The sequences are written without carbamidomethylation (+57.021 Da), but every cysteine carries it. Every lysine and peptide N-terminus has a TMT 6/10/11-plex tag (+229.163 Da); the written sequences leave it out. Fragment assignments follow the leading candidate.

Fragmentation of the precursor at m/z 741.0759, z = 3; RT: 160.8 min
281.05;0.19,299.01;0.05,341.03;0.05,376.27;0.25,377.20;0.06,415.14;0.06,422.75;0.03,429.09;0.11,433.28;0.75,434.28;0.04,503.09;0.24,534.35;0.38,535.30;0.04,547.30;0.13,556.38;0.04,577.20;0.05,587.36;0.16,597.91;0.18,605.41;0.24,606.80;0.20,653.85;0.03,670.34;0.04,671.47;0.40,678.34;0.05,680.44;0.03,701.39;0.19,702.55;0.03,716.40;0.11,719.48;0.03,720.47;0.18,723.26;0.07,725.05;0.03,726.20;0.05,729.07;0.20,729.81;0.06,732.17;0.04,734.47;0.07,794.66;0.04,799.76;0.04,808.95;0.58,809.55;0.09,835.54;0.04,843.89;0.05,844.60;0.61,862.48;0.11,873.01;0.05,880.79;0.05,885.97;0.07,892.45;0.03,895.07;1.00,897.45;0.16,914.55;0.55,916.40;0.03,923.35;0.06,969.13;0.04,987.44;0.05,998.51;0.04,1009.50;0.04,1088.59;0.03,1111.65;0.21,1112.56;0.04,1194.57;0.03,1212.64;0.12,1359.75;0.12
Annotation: 376.27 y1 +K, 433.28 y2 +G, 534.35 y3 +T, 605.41 y4 +A, 734.47 y5 +E, 862.48 y6 +Q, 1009.50 y7 +F, 701.39 b5, 897.45 b7 +PV, 998.51 b8 +T, 1111.65 b9 +L, 1212.64 b10 +T, 606.80 b10²⁺, 1359.75 b11 +F, 680.44 b11²⁺, 808.95 b13²⁺ +QE, 844.60 b14²⁺ +A, 895.07 b15²⁺ +T, 587.36 y4-H2O, 716.40 y5-H2O, 653.85 y10-H2O²⁺, 597.91 b10-H2O²⁺, 671.47 b11-H2O²⁺, 835.54 b14-H2O²⁺, 885.97 b15-H2O²⁺, 914.55 b16-H2O²⁺, 377.20 y1 isotope, 434.28 y2 isotope, 535.30 y3 isotope, 702.55 b5 isotope, 1112.56 b9 isotope
First choice: EGGS[+27.9949]IPVTLTFQEATGK
How sure: 0.80
Could also be: another sequence or form - 0.20
Precursor neutral mass: 2220.206 Da

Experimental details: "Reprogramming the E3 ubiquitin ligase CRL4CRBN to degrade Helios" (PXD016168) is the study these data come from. The sample was sourced from Homo sapiens. Digest: trypsin. Mass spectrometer Orbitrap Fusion Lumos, fragmentation CID. Fragment tolerance: 0.5 m/z.